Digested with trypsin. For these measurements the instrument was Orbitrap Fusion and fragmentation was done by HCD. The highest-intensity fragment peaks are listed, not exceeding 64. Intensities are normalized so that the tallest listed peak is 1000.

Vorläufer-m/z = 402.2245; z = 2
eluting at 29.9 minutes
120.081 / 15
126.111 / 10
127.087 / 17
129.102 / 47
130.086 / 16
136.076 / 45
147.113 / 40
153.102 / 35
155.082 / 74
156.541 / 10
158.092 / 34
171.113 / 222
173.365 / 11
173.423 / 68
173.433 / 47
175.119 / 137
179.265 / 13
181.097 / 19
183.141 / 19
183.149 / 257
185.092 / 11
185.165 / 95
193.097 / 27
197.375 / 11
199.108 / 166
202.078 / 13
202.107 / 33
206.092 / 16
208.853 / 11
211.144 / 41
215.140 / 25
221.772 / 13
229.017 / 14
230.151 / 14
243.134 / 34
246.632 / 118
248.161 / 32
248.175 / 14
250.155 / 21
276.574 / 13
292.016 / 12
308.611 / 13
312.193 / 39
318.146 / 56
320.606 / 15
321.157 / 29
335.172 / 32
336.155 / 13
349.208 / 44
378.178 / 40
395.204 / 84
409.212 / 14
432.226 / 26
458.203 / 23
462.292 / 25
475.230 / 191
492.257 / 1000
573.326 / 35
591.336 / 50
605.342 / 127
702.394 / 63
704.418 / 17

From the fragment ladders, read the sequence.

Precursor m/z = 402.2245, charge = 2+, neutral mass = 802.434 Da.

y series, read from the C-terminus, beginning at water plus a proton (19.018):
y1 175.119: +156.101 = R
y3 395.204: +220.085 = a gap that may be G + Y (this step gives no order)
y4 492.257: +97.053 = P
y5 605.342: +113.085 = L/I
y6 702.394: +97.052 = P
Subtract the last y ion from the whole peptide (MH+): 101.05 = T

b series, reading in from the N-terminus, initial value a proton (1.007):
b2 199.108: +198.101 = a gap that may be P + T (this step gives no order)
b3 312.193: +113.085 = L/I

That gives TPLP<gap 220.085>R; these steps do not settle the rest. Read L as L or I.

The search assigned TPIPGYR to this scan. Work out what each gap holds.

220.085 Da is GY, whose residues add up to 220.085.
Calculated mass 802.434 Da; observed 802.434 Da.

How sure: confident
Annotation: internal-PG-CO 127.087; Imm-Y 136.076; internal-PG 155.082; y1-NH3 158.092; a2 171.113; y1 175.119; b2-H2O 181.097; internal-PI-CO 183.149; b2 199.108; internal-PI 211.144; y4++ 246.632; b3 312.193; internal-PGY 318.146; y2-NH3 321.157; y3-NH3 378.178; y3 395.204; y4-NH3 475.230; y4 492.257; y5 605.342; y6 702.394